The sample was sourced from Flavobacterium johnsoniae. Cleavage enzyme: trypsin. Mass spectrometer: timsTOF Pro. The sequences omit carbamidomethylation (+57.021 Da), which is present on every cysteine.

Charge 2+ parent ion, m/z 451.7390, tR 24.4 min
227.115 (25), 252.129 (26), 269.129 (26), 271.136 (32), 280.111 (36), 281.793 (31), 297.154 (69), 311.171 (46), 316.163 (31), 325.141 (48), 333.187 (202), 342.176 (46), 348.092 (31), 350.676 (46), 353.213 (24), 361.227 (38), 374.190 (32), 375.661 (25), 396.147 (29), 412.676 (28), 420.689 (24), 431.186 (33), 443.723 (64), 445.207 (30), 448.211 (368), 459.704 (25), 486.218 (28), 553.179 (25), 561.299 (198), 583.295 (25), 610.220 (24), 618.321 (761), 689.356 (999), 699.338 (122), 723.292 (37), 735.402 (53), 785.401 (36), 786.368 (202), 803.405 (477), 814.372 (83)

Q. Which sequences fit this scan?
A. VNAGIDASR
Confidence: 0.99
Alternative assignments: none close

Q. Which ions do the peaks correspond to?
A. 689.356 y7, 618.321 y6, 803.405 y8, 448.211 y4, 333.187 y3, 786.368 y8-NH3, 561.299 y5, 342.176 b4, 785.401 y8-H2O, 431.186 y4-NH3, 316.163 y3-NH3

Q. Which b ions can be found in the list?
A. b4.

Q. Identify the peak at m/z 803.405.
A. m/z 803.405 is identified as y8, representing the last 8 residues (NAGIDASR), charge 1+.

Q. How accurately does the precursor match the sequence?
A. m/z (calc) = 451.7381; error = +1.9 ppm.

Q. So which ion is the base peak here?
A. The peak at m/z 689.356 is assigned to y7, which represents the last 7 residues (AGIDASR), charge 1+.